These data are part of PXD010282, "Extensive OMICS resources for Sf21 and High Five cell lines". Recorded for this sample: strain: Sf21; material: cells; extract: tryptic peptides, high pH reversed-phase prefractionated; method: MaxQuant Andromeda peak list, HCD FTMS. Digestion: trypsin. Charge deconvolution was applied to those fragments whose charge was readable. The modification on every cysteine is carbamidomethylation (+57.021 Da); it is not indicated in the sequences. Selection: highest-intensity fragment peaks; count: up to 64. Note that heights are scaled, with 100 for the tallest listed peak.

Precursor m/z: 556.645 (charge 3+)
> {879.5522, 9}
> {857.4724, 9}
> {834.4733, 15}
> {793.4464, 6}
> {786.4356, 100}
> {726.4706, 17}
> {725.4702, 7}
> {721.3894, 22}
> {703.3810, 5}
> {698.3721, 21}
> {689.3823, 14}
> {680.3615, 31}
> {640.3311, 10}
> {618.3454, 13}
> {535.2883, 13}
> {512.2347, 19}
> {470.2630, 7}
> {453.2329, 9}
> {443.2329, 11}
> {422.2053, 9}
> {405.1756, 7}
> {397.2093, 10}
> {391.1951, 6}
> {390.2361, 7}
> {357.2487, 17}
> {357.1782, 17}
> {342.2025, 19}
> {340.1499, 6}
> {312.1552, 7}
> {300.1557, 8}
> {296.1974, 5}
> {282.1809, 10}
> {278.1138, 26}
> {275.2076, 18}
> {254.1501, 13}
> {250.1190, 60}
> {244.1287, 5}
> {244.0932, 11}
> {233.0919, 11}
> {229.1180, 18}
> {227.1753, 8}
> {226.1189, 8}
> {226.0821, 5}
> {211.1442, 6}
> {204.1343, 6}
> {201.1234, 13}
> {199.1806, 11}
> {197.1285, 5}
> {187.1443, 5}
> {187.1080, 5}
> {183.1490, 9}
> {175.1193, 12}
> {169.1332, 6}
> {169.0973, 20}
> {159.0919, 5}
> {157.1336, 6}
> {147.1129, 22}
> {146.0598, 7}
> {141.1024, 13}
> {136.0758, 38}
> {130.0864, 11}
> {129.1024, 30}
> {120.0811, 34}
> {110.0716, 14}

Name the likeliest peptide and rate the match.
QDILLDLAPALDDKK, 0.99

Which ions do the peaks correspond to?
129.1024 = y1-H2O; 130.0864 = y1-NH3; 147.1129 = y1; 187.1080 = y3-NH3(2+); 226.0821 = b2-H2O; 244.0932 = b2; 244.1287 = y4-H2O(2+); 275.2076 = y2; 282.1809 = int. LAP; 300.1557 = int. DLA; 340.1499 = b3-NH3; 342.2025 = int. DIL; 357.1782 = b3; 390.2361 = y3; 397.2093 = int. DLAP; 453.2329 = b4-NH3; 470.2630 = b4; 512.2347 = int. PALDD; 618.3454 = y5; 640.3311 = int. PALDDK; 680.3615 = b6-H2O; 689.3823 = y6; 698.3721 = b6; 786.4356 = y7; 793.4464 = b7-H2O; 857.4724 = y8